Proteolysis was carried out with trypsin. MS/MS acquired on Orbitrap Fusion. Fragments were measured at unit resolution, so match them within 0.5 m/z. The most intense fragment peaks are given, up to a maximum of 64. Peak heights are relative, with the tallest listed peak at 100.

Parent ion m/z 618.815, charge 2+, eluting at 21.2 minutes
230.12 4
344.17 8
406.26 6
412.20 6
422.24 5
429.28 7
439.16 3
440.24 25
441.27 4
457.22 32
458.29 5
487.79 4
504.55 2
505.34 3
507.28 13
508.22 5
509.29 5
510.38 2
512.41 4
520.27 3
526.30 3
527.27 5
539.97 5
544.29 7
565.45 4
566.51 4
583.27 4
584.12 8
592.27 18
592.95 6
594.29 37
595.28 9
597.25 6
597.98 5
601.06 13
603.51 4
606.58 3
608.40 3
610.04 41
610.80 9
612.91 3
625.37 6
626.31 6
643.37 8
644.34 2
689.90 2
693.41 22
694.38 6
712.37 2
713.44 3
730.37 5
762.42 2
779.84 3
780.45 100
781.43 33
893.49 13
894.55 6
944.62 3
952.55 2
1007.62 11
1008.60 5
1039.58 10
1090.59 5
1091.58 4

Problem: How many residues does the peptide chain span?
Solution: Peptide length = 12 residues.

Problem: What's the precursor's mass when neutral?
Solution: The neutral mass is 1235.615 Da, from (m/z − 1.00728) × 2.

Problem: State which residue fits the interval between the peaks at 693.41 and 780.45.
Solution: They sit 87.04 apart, and that matches serine (S) (residue mass 87.03).

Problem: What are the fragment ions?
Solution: {"y3 +MQK": 406.26, "y4 +T": 507.28, "y5 +S": 594.29, "y6 +V": 693.41, "y7 +S": 780.45, "y8 +I": 893.49, "y9 +N": 1007.62, "b3 +TGA": 230.12, "b4 +N": 344.17, "b5 +I": 457.22, "b6 +S": 544.29, "b7 +V": 643.37, "b8 +S": 730.37, "b11 +TMQ": 1090.59, "y7-H2O": 762.42, "b5-H2O": 439.16, "b5-NH3": 440.24, "b6-H2O": 526.30, "b6-NH3": 527.27, "b7-H2O": 625.37, "b8-H2O": 712.37, "b8-NH3": 713.44, "a5": 429.28, "prec-H2O²⁺": 610.04, "b5-NH3 iso1": 441.27, "b5 iso1": 458.29, "y4 iso1": 508.22, "y5 iso1": 595.28, "b7 iso1": 644.34, "y6 iso1": 694.38, "y7 iso1": 781.43, "y8 iso1": 894.55, "y9 iso1": 1008.60, "b11 iso1": 1091.58}

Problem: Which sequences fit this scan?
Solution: TGANISVSTMQK (99%)

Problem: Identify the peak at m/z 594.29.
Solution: The peak at m/z 594.29 is assigned to y5, which represents the last 5 residues (STMQK), charge 1+.